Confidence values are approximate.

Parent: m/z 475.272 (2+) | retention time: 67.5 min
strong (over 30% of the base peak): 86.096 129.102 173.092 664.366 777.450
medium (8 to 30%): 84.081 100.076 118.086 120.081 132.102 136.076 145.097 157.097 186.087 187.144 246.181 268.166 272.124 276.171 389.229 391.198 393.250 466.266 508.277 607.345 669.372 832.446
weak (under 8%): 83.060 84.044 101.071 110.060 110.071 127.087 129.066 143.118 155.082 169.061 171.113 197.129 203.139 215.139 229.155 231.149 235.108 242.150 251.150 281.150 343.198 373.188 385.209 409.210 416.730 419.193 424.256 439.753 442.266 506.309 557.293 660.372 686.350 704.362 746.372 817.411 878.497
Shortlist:
1. ATIGVDFKV, 99%
PTMs: none; Matched intensity: 83%; Taxon: Homo sapiens; Precursor neutral mass: 948.529 Da
Identified fragments:
118.086  y1
246.181  y2
393.250  y3
508.277  y4
607.345  y5
664.366  y6
777.450  y7
389.229  y7++
878.497  y8
439.753  y8++
173.092  b2
343.198  b4
442.266  b5
557.293  b6
704.362  b7
416.730  b8++
100.076  y1-H2O
229.155  y2-NH3
155.082  b2-H2O
268.166  b3-H2O
424.256  b5-H2O
686.350  b7-H2O
145.097  a2
466.266  parent-H2O++
129.102  GV-CO internal
143.118  IG-CO internal
157.097  GV internal
171.113  IG internal
187.144  TI-CO internal
197.129  TI-H2O internal
215.139  TI internal
272.124  GVD internal
276.171  FK internal
385.209  IGVD internal
391.198  DFK internal
419.193  GVDF internal
84.081  Imm-K-NH3
86.096  Imm-L/I
120.081  Imm-F

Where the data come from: Sample origin: Homo sapiens. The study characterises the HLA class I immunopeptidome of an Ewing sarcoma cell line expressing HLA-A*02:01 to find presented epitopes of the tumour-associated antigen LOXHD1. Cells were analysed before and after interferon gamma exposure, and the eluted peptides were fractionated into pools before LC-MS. Sample conditions: run type: fraction series; strain: SK-N-MC expressing HLA-A*02:01; material: cells; health: Ewing sarcoma; treatment: interferon gamma; dose: 100 IU/mL; time: 24 h; extract: HLA class I peptides (bb7.2 immunoprecipitation); fraction: 3. Digestion protocol: none (no protease). Fragmentation was carried out by HCD, with Orbitrap Fusion as the instrument.